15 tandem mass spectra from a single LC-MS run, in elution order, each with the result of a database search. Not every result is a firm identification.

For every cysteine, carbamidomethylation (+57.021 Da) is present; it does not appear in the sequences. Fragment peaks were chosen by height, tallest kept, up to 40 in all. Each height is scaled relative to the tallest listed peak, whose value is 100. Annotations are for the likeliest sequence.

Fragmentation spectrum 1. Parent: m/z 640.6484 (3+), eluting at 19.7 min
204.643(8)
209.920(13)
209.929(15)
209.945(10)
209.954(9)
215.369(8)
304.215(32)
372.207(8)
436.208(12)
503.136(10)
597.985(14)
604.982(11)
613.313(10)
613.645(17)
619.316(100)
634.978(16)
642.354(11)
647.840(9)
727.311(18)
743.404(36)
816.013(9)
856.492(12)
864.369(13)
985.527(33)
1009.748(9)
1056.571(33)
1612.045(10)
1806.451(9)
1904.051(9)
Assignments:
y6 727.311
y7 864.369
b6 642.354
b7 743.404
b7(2+) 372.207
b8 856.492
b9 985.527
b10 1056.571
b12(2+) 647.840
precursor-64(3+) 619.316
precursor-17(3+) 634.978
Best match: RALETATIEAHTNM[Oxidation]M[Oxidation]AK (confidence 0.90)

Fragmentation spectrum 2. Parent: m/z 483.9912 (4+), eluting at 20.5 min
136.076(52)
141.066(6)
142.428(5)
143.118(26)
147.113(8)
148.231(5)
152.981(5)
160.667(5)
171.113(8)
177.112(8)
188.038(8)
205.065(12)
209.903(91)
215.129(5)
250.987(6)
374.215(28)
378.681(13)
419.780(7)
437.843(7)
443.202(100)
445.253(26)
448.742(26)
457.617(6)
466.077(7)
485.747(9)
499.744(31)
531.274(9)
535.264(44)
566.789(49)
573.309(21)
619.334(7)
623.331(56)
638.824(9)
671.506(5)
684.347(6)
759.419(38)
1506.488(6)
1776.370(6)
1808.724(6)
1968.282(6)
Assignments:
y3 374.215
y4 445.253
y5 573.309
b8(2+) 378.681
b9(2+) 443.202
b10(2+) 499.744
b11(2+) 535.264
y6-17 684.347
immonium Y 136.076
Best match: RYGGHGGAELAYQQAAQR (confidence 0.90)

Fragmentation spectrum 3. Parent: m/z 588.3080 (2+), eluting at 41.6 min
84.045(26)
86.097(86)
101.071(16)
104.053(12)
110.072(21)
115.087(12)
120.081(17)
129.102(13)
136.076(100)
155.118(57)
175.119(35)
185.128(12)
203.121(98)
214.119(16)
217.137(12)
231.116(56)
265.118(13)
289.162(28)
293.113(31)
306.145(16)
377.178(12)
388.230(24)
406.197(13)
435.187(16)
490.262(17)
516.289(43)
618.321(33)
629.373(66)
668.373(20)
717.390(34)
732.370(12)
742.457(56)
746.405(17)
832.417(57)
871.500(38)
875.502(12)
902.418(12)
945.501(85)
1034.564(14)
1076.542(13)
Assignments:
y1 175.119
y3 377.178
y4 490.262
y5 618.321
y6 717.390
y7 832.417
y8 945.501
y9 1076.542
b2 231.116
a2 203.121
immonium Q-17 84.045
immonium L/I 86.097
immonium Q 101.071
immonium M 104.053
Best match: VMLDVQLSDR (confidence 0.99)
Likely interfering peptide: AAYELLQVGGR, charge 2, m/z 588.82; its peaks: y3 289.162, b3 306.145, y4 388.230, b4 435.187, y5 516.289, y6 629.373, y7 742.457, y8 871.500, y9 1034.564

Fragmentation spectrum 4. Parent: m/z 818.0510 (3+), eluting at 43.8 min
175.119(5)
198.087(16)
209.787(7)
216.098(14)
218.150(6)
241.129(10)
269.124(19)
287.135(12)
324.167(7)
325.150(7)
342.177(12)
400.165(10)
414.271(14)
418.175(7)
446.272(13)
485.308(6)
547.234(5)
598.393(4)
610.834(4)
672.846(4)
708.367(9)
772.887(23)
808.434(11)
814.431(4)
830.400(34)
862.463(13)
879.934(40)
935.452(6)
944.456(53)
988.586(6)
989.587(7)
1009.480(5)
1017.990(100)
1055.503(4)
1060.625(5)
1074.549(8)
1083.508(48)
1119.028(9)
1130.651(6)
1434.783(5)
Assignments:
y1 175.119
y4 446.272
y8 862.463
y10 1074.549
y12(2+) 672.846
y13(2+) 708.367
y14(2+) 772.887
y15(2+) 830.400
y16(2+) 879.934
y17(2+) 944.456
y18(2+) 1017.990
y19(2+) 1083.508
y20(2+) 1119.028
b3 216.098
b4 287.135
b5 418.175
y17-18(2+) 935.452
y18-17(2+) 1009.480
b3-18 198.087
b4-18 269.124
b5-18 400.165
b6-18 547.234
Best match: GGTAMFEVDEANRPDTSLDTLGR (confidence 0.99)

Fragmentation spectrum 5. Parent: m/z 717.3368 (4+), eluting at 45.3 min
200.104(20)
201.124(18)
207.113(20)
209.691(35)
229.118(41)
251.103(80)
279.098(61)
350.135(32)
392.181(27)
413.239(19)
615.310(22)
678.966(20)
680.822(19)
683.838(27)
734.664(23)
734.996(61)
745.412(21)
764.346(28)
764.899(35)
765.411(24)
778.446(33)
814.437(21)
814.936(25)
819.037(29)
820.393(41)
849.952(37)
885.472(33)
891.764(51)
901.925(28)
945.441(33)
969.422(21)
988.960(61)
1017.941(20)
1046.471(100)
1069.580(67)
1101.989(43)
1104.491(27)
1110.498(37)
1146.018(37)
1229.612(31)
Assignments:
y8 778.446
y11 1069.580
y12 1229.612
y12(2+) 615.310
y13(2+) 683.838
y15(2+) 820.393
y16(2+) 901.925
y17(2+) 945.441
y18(2+) 988.960
y19(2+) 1046.471
y20(2+) 1110.498
y21(2+) 1146.018
y21(3+) 764.346
b4 413.239
y20-17(2+) 1101.989
int AQ 200.104
int ID-28 201.124
int ID 229.118
int SY 251.103
int DY 279.098
int DYA 350.135
int IDY 392.181
Best match: ALIDYAQDSSYSWHCPGHSGGVAFLK (confidence 0.90)

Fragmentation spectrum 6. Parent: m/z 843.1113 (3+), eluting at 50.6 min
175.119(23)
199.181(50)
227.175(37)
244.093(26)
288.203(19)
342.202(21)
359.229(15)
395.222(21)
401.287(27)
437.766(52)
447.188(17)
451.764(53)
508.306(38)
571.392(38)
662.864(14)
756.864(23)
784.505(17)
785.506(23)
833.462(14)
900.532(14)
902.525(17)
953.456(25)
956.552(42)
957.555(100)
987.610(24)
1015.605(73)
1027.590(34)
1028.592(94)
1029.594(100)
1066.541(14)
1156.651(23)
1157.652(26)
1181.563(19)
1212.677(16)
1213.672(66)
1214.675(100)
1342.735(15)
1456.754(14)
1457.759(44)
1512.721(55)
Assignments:
y9 953.456
y10 1066.541
y11 1181.563
y14 1512.721
y14(2+) 756.864
b7(2+) 395.222
b8 902.525
b8(2+) 451.764
b9 1015.605
b9(2+) 508.306
a9 987.610
int PSFD 447.188
Best match: LVRHEGPLLPSFDLDTALGGYEK (confidence 0.90)

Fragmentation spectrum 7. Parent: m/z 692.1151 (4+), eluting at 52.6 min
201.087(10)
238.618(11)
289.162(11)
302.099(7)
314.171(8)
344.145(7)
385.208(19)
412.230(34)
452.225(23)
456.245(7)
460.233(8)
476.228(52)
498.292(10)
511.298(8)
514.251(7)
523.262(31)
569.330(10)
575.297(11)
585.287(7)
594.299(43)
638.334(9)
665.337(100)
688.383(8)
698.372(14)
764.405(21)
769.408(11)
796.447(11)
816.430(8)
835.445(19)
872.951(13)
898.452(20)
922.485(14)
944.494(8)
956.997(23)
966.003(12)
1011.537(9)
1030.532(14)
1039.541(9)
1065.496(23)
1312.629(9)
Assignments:
y4 476.228
y4(2+) 238.618
y5 575.297
y6 688.383
y7 835.445
y8 922.485
b6 796.447
b14(2+) 872.951
b16(2+) 966.003
b17(2+) 1039.541
y4-64 412.230
y5-64 511.298
b16-18(2+) 956.997
b17-18(2+) 1030.532
Best match: FREHILPDQIHMLNVSFLVPGM[Oxidation]R (confidence 0.90)

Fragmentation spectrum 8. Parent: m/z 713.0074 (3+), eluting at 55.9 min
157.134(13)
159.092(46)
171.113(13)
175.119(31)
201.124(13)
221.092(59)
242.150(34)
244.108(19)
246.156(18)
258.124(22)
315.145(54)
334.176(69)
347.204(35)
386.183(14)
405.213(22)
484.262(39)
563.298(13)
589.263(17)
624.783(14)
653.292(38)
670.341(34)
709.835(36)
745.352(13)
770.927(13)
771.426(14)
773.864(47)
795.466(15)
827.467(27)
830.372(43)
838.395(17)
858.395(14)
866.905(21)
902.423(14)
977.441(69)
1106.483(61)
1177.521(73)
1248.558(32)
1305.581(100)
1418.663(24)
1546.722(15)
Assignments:
y1 175.119
y2 246.156
y3 347.204
y4 484.262
y5 670.341
y6 830.372
y7 977.441
y8 1106.483
y9 1177.521
y9(2+) 589.263
y10 1248.558
y10(2+) 624.783
y11 1305.581
y11(2+) 653.292
y12 1418.663
y12(2+) 709.835
y13(2+) 745.352
y14 1546.722
y14(2+) 773.864
y15(2+) 866.905
y16(2+) 902.423
b2 221.092
b3 334.176
b4 405.213
y15-17(2+) 858.395
int GI 171.113
int GIA 242.150
int WG 244.108
int AW 258.124
int AWG 315.145
int AWGA 386.183
immonium W 159.092
Best match: YGIAWGALGAAEFCWHTAR (confidence 0.99)

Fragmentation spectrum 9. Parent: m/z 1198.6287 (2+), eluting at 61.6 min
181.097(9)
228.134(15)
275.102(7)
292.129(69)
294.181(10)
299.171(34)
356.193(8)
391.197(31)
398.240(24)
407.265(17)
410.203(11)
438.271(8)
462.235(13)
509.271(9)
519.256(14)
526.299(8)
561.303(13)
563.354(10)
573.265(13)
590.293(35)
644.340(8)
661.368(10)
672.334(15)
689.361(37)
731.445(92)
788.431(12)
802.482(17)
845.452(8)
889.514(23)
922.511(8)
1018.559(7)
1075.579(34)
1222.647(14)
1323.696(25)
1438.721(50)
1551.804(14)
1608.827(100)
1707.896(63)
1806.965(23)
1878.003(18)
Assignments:
y2 294.181
y3 407.265
y5 563.354
y7 731.445
y8 802.482
y9 889.514
y10 1018.559
y11 1075.579
y12 1222.647
y13 1323.696
y14 1438.721
y15 1551.804
y16 1608.827
y17 1707.896
y18 1806.965
y19 1878.003
b2 292.129
b3 391.197
b4 519.256
b5 590.293
b6 689.361
b7 788.431
b8 845.452
b2-17 275.102
b5-17 573.265
b6-17 672.334
a6 661.368
int QV 228.134
int VQA 299.171
int QVQ 356.193
int VQAV 398.240
int PAGVL 438.271
Best match: YQVQAVVGIDTFGESAPAGVLFK (confidence 0.99)

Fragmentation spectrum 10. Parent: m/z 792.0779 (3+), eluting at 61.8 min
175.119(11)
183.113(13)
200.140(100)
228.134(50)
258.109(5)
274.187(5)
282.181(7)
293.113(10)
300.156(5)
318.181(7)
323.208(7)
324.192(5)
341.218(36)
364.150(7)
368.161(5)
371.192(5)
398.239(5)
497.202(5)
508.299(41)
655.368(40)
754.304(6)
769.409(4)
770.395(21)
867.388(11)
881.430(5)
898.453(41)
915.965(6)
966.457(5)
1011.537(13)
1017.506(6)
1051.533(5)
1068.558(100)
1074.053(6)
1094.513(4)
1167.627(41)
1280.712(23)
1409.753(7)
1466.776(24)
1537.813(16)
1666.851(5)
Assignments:
y1 175.119
y2 274.187
y4 508.299
y5 655.368
y6 770.395
y7 898.453
y8 1011.537
y9 1068.558
y10 1167.627
y11 1280.712
y12 1409.753
y13 1466.776
y14 1537.813
y14(2+) 769.409
y15 1666.851
y18(2+) 1017.506
y19(2+) 1074.053
b2 228.134
b3 341.218
b4 398.239
b10 1094.513
y7-17 881.430
y9-17 1051.533
b3-18 323.208
b3-17 324.192
a2 200.140
int EAG 258.109
int YE 293.113
int GEL 300.156
int LGF 318.181
int YEA 364.150
int GFY 368.161
int AGEL 371.192
int GFYE 497.202
Best match: NLLGFYEAGELVGIQDFPHVR (confidence 0.99)

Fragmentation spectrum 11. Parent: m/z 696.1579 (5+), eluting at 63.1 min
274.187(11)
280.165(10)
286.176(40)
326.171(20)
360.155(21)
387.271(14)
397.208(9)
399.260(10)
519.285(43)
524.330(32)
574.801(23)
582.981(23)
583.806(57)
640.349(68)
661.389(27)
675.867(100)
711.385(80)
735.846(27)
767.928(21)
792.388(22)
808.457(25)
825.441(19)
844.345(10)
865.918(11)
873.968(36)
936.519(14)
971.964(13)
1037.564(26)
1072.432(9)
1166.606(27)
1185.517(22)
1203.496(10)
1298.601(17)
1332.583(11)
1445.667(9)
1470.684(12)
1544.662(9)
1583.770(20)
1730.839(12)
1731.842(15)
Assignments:
y2 274.187
y3 387.271
y4 524.330
y5 661.389
y6 808.457
y7 936.519
y8 1037.564
y8(2+) 519.285
y9 1166.606
y9(2+) 583.806
y10(2+) 640.349
y11(2+) 675.867
y12(2+) 711.385
y13(2+) 767.928
y14(2+) 825.441
y15(2+) 873.968
y15(3+) 582.981
b3 286.176
b4 399.260
b13 1470.684
b13(2+) 735.846
b14 1583.770
b14(2+) 792.388
b15 1730.839
b15(2+) 865.918
b17(2+) 971.964
y9-18(2+) 574.801
int PDL 326.171
int FPD 360.155
int PDLA 397.208
b15 iso1 1731.842
Best match: TAILNNLEYDHADIFPDLAAIETQFHHLVR (confidence 0.99)

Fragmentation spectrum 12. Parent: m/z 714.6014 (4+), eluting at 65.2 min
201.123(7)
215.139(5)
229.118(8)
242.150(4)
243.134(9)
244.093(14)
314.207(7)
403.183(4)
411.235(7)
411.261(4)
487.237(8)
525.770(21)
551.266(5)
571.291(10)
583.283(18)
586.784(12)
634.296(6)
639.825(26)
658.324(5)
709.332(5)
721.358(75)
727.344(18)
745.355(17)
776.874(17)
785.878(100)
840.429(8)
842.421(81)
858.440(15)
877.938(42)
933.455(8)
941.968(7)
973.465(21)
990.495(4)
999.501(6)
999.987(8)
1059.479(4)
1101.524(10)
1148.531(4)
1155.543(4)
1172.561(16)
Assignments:
y6(2+) 411.235
y8(2+) 525.770
y9(2+) 583.283
y10(2+) 639.825
y11(2+) 721.358
y12(2+) 785.878
y13(2+) 842.421
y14(2+) 877.938
y15(2+) 941.968
b4 411.261
b5 571.291
b6 658.324
b7 745.355
b8 858.440
b9 973.465
b10 1101.524
b11 1172.561
y9-17 1148.531
y12-18(2+) 776.874
y15-17(2+) 933.455
b7-18 727.344
b8-18 840.429
b11-17 1155.543
int TV 201.123
int IT 215.139
int LD 229.118
int LE 243.134
int DQ 244.093
int ITV 314.207
int SSLD 403.183
Best match: PITVCSSLDQALEYLDNDREFLTR (confidence 0.45); or IPTVCSSLDQALEYLDNDREFLTR (confidence 0.30); or none of these (confidence 0.25)

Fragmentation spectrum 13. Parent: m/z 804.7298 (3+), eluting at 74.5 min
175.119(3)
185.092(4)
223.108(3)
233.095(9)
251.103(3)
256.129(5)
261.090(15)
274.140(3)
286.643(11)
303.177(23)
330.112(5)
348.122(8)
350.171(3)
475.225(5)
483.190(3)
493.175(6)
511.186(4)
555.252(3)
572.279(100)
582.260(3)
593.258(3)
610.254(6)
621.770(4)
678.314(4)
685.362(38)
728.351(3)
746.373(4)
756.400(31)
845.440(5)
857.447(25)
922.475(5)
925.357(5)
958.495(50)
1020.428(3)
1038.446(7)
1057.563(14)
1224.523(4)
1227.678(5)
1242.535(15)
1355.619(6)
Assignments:
y1 175.119
y3 303.177
y5 475.225
y6 572.279
y6(2+) 286.643
y7 685.362
y8 756.400
y9 857.447
y10 958.495
y11 1057.563
y13 1227.678
b2 261.090
b3 348.122
b4 511.186
b5 610.254
b8 925.357
b9 1038.446
b11 1242.535
b12 1355.619
y6-17 555.252
b3-18 330.112
b4-18 493.175
b9-18 1020.428
b11-18 1224.523
a2 233.095
a4 483.190
a5 582.260
int SY-28 223.108
int SY 251.103
int TTA-18 256.129
int TTA 274.140
int SYV 350.171
Best match: MESYVADELFGLVTTALPGDAGR (confidence 0.99)

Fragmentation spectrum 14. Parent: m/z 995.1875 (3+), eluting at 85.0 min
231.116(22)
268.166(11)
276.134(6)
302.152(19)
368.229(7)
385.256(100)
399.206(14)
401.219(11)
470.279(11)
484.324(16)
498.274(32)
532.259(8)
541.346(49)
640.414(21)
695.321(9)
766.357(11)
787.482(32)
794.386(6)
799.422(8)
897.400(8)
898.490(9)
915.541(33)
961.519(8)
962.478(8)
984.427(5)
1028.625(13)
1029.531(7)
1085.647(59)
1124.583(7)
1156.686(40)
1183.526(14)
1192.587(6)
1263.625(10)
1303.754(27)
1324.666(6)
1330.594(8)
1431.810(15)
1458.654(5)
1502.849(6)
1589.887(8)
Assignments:
y3 385.256
y4 484.324
y5 541.346
y6 640.414
y7 787.482
y8 915.541
y9 1028.625
y10 1085.647
y11 1156.686
y12 1303.754
y13 1431.810
y14 1502.849
y15 1589.887
b2 231.116
b3 302.152
b4 399.206
b5 498.274
b8 799.422
b9 898.490
b10 1029.531
b11 1192.587
b12 1263.625
y3-17 368.229
a5 470.279
int APV 268.166
int QF 276.134
int VPGF 401.219
int PGFVM 532.259
int PGFVMY 695.321
Best match: VMAPVPGFVMYAMSAQFAGLQFVGVPLR (confidence 0.99)

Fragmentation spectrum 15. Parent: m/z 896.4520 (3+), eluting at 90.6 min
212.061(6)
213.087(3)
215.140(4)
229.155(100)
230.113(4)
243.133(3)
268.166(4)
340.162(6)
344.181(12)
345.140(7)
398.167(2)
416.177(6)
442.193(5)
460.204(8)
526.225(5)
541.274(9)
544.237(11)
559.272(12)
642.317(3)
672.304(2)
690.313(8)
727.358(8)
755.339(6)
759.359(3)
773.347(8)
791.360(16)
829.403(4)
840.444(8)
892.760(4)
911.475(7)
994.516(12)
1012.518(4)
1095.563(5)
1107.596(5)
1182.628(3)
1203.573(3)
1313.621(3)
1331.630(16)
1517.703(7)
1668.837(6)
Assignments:
y2 229.155
y3 344.181
b5 460.204
b6 559.272
b7 690.313
b8 791.360
b12 1203.573
b14 1331.630
b15 1517.703
b5-18 442.193
b7-18 672.304
b8-18 773.347
b14-18 1313.621
int DP 213.087
int TL 215.140
int AAS 230.113
int SAAD 345.140
int PPAFGA 541.274
Best match: SSGVEVMTPPAFGAWLATLGAASAADPL (confidence 0.90)

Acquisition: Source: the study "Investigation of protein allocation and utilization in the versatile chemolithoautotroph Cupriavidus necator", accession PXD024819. Organism: Cupriavidus necator H16. The study asks how the chemolithoautotroph Cupriavidus necator H16 allocates its proteome across growth conditions. Cells were grown in chemostats limited by fructose, formate, succinate or ammonium, with the dilution (growth) rate raised stepwise from 0.05 to 0.25 per hour. Steady-state proteomes were quantified label-free and used to constrain a resource balance analysis model. Proteolytic enzyme: trypsin. Acquisition details: instrument Q Exactive HF, fragmentation HCD.